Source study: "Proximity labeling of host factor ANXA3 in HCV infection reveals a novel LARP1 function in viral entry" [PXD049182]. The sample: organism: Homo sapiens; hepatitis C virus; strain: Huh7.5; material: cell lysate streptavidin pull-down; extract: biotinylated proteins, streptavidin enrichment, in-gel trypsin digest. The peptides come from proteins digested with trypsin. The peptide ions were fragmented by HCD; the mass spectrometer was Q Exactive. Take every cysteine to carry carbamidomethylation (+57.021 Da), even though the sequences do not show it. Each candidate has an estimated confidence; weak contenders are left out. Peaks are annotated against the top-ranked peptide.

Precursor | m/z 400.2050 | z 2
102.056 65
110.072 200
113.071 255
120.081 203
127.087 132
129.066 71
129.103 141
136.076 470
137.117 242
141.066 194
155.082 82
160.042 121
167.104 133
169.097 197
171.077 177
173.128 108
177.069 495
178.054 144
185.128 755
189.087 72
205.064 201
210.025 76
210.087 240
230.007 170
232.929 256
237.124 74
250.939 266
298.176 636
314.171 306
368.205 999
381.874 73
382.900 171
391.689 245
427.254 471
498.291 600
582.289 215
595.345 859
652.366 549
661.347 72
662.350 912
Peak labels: 185.128 = y1 +R(+10), 314.171 = y2 +E, 427.254 = y3 +I, 498.291 = y4 +A, 595.345 = y5 +P, 298.176 = y5^2+, 652.366 = y6 +G, 205.064 = b2 +M(ox)G, 141.066 = b2-CH4SO, 177.069 = a2, 368.205 = prec-CH4SO^2+, 391.689 = prec-NH3^2+, 127.087 = internal-GP-CO, 155.082 = internal-GP, 169.097 = internal-PA, 102.056 = imm(E)
Proposed peptides: {"M(ox)GPAIER(+10)": "confident"}
Calculated monoisotopic mass: 798.3933 Da
Neutral mass: 798.395 Da